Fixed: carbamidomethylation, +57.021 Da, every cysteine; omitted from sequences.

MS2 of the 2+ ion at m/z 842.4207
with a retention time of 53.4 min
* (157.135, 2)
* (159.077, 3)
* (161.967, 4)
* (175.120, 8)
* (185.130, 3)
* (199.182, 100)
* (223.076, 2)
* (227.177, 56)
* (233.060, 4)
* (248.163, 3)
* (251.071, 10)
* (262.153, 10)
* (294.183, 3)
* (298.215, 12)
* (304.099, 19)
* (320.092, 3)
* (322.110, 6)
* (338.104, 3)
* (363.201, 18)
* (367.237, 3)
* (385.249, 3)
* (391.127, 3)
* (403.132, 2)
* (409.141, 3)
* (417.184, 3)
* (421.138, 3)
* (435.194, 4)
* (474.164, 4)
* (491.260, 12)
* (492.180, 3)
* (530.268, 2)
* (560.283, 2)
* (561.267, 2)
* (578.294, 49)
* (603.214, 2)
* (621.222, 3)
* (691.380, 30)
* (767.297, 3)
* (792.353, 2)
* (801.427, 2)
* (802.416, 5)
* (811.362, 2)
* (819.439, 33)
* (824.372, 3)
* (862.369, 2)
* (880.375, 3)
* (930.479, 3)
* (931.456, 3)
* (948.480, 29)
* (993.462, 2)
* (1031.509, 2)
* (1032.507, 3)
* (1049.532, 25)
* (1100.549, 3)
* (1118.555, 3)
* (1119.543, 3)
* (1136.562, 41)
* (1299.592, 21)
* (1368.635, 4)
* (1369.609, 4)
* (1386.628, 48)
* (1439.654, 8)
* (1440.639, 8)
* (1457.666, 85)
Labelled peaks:
y1: 175.12
y2: 262.15
y3: 363.20
y4: 491.26
y5: 578.29
y6: 691.38
y7: 819.44
y8: 948.48
y9: 1049.53
y10: 1136.56
y11: 1299.59
y12: 1386.63
y13: 1457.67
b2: 227.18
b3: 298.22
b4: 385.25
b9: 993.46
y5-H2O: 560.28
y5-NH3: 561.27
y7-H2O: 801.43
y7-NH3: 802.42
y8-H2O: 930.48
y8-NH3: 931.46
y9-NH3: 1032.51
y10-H2O: 1118.56
y10-NH3: 1119.54
y12-NH3: 1369.61
y13-H2O: 1439.65
y13-NH3: 1440.64
b4-H2O: 367.24
b5-H2O: 530.27
a2: 199.18
int IA-CO: 157.14
int AS: 159.08
int IA: 185.13
int SM[Dioxidation]-CO: 223.08
int SM[Dioxidation]-H2O: 233.06
int SM[Dioxidation]: 251.07
int ASM[Dioxidation]-H2O: 304.10
int SM[Dioxidation]S-H2O: 320.09
int ASM[Dioxidation]: 322.11
int SM[Dioxidation]S: 338.10
int ASM[Dioxidation]S: 409.14
int IASM[Dioxidation]: 435.19
Peptide call: LIASM[Dioxidation]STEQLSQTSR (prob. 0.90)
Modified residues: dioxidation on M5
Chemical formula: C67H118N20O28S
Precursor mass error: +7.3 ppm
Backbone bonds with an ion: 13 of 14
Neutral mass: 1682.827 Da
Residues whose order the peaks leave open: none

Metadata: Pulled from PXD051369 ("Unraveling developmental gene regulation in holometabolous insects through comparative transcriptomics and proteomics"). The analysed material came from Bombyx mori. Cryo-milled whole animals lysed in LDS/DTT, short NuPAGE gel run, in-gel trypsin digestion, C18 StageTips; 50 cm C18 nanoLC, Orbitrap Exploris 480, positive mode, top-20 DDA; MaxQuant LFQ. Sample details: material: whole animal; time: egg, freshly laid (white); stage: egg. Digestion protease: trypsin. Mass spectrometer: Orbitrap Exploris 480. Fragmentation method: HCD.